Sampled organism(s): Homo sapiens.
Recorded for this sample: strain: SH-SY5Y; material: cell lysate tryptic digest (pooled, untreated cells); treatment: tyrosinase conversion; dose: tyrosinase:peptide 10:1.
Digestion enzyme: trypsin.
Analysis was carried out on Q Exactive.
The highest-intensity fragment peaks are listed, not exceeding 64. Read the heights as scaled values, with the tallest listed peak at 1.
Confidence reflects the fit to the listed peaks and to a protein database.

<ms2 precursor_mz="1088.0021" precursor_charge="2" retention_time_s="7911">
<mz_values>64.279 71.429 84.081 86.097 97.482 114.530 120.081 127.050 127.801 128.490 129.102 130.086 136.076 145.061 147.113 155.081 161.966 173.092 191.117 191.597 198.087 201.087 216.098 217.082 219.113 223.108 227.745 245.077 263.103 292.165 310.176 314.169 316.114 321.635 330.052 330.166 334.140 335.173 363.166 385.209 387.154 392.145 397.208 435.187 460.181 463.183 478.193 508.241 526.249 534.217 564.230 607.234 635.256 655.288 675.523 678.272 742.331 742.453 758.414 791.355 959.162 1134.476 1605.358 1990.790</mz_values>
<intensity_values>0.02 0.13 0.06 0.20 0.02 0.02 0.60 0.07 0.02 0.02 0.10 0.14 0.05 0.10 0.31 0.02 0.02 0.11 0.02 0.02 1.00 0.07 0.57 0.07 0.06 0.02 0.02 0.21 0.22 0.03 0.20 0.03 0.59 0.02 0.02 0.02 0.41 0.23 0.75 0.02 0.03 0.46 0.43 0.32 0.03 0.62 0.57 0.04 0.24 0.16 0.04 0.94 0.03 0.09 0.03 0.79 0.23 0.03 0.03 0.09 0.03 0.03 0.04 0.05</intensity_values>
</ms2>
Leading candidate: (carb)-TAFDEAIAELDTLSEESYK [fairly confident]
Modified residues: carbamylation on the N-terminus | Molecular formula: C94H143N21O38 | Error: -0.3 ppm | Share of listed intensity explained: 90% | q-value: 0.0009 | From protein: 14-3-3 protein zeta/delta (YWHAZ, P63104) | Position in protein: 194-212 | Organism: Homo sapiens | Neutral mass: 2173.990 Da | Order taken from the database: A8-L13
Assignments: 84.081 -> imm(K-NH3) | 86.097 -> imm(L/I) | 120.081 -> imm(F) | 129.102 -> y1-H2O | 130.086 -> y1-NH3 | 136.076 -> imm(Y) | 145.061 -> b1 | 147.113 -> y1 | 173.092 -> int(EA-CO) | 191.117 -> int(AF-CO) | 198.087 -> b2-H2O | 201.087 -> int(EA) | 216.098 -> b2 | 217.082 -> int(DT) | 219.113 -> int(AF) | 245.077 -> int(DE) | 263.103 -> int(FD) | 292.165 -> y2-H2O | 310.176 -> y2 | 314.169 -> int(EAI) | 316.114 -> int(DEA) | 330.166 -> int(LDT) | 334.140 -> int(AFD) | 335.173 -> a3 | 363.166 -> b3 | 385.209 -> int(EAIA) | 392.145 -> int(FDE) | 397.208 -> y3 | 460.181 -> b4-H2O | 463.183 -> int(AFDE) | 478.193 -> b4 | 508.241 -> y4-H2O | 526.249 -> y4 | 607.234 -> b5 | 655.288 -> y5 | 678.272 -> b6 | 742.331 -> y6 | 791.355 -> b7